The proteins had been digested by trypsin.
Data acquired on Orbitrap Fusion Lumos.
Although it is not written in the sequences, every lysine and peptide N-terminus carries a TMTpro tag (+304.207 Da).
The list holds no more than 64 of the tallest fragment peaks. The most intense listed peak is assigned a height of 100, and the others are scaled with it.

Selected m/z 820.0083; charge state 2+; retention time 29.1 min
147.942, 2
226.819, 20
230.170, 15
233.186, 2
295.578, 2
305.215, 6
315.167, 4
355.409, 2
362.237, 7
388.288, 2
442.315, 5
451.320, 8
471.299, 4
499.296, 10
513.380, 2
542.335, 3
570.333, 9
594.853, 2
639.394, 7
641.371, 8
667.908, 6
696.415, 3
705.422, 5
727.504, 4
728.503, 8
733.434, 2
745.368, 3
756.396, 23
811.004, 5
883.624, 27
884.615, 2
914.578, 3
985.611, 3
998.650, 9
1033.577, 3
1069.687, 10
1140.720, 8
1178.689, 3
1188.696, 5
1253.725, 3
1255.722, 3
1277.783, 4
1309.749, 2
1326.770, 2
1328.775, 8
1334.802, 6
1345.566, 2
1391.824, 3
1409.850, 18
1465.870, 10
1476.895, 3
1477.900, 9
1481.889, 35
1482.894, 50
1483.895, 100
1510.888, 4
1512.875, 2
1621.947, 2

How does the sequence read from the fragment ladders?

Precursor m/z 820.0083 at 2+ works out to 1638.002 Da neutral mass.

From a start of water plus a proton (19.018), the y ions read from the C-terminal end:
y1 451.320: +432.302 = K(+304.21)
y2 883.624: +432.304 = K(+304.21)
y3 998.650: +115.026 = D
y4 1069.687: +71.037 = A
y5 1140.720: +71.033 = A
y6 1277.783: +137.063 = H
Intact peptide (MH+) less the final y ion: 361.23 = G with the terminal +304.21

The b series is read from the N-terminus and starts from a proton (1.007):
b1 362.237: +361.230 = G with the terminal +304.21
b2 499.296: +137.059 = H
b3 570.333: +71.037 = A
b4 641.371: +71.038 = A
b5 756.396: +115.025 = D
b6 1188.696: +432.300 = K(+304.21)
Difference between MH+ less water and the last b ion: 432.30 = K(+304.21)

The matched peptide is GHAADKK, calculated mass 1638.003 Da.

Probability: 99%
Labelled peaks: 305.22 whole tag, 362.24 b1, 451.32 y1, 471.30 a2, 499.30 b2, 542.34 a3, 570.33 b3, 594.85 b6 2+, 639.39 y6 2+, 641.37 b4, 756.40 b5, 811.00 precursor-H2O 2+, 883.62 y2, 998.65 y3, 1069.69 y4, 1140.72 y5, 1188.70 b6, 1277.78 y6